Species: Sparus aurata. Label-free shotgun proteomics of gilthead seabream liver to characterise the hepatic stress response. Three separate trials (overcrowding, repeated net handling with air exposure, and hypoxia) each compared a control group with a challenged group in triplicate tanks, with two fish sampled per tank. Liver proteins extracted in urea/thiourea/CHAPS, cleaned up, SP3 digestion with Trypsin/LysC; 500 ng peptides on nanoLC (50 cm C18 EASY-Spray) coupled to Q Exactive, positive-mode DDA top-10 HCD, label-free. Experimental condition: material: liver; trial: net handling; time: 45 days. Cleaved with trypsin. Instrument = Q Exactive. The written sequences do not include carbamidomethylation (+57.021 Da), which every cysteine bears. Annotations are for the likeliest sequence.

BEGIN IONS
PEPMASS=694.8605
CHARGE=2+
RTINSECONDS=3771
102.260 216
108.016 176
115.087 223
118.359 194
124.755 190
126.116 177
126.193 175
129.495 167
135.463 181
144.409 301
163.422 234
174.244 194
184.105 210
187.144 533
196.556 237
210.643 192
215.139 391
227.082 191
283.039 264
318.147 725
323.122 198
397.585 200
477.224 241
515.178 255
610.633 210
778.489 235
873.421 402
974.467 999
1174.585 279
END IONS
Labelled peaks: 477.224 y4; 873.421 y8; 974.467 y9 +T; 1174.585 y11 +TV; 215.139 b2 +TI; 187.144 a2
Potential peptides:
- TITVTGPIEACAR [fairly high, 90%]
Organism: Sparus aurata; Neutral mass: 1387.706 Da; Residues the ladder does not order: T1-I2, T3-V4, G6-E9, A10-R13